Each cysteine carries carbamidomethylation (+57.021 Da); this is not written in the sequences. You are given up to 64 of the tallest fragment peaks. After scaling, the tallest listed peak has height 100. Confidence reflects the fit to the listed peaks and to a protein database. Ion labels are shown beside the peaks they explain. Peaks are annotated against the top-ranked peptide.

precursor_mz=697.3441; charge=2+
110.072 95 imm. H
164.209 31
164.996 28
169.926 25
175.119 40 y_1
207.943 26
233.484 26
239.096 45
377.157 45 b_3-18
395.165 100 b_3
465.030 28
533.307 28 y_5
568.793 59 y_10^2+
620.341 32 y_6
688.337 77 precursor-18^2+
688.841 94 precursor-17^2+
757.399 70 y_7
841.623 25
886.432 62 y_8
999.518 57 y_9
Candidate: EQHLEHSSAISR (prob. 0.99)
Molecular formula: C57H92N20O21; Mass error: -0.7 ppm; Backbone bonds with an ion: 7 of 11; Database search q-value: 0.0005

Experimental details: The proteins had been digested by trypsin. The data were collected using HCD fragmentation.